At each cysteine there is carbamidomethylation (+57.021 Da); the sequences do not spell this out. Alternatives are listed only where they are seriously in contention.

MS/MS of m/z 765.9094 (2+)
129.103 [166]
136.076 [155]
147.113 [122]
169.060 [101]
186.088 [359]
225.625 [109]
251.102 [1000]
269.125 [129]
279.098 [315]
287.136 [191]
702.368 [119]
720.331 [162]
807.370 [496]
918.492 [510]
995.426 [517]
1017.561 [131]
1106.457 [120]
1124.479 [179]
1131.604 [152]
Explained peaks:
147.113 → y1
918.492 → y9
1017.561 → y10
1131.604 → y11
186.088 → b2
287.136 → b3
129.103 → y1-H2O
169.060 → b2-NH3
269.125 → b3-H2O
ID: GQTINVGKDDVSAVK
Confidence in the match: 0.90
Other possibilities: n/a
Modified residues: none
Formula: C64H111N19O24
Calculated mass: 1529.8049 Da
Error: -0.4 ppm
Bonds covered: 6 of 14
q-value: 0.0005
From protein: Uncharacterized protein (LOC101256455, A0A3Q7J501)
Location: 196-210
Order not shown by the fragments: G1-Q2, G7-V14

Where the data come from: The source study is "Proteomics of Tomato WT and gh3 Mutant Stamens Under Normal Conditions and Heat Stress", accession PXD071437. The sample derives from Solanum lycopersicum. Proteomes of tomato Micro-Tom wild type and gh3 mutant stamens are compared. Stamens from 10 mm buds were sampled under normal conditions and after 5 days of heat stress. The design tests genotype and heat effects. The sample: strain: Micro-Tom; material: stamens from 10 mm floral buds. The protease used was trypsin. The peptides were measured on Q Exactive.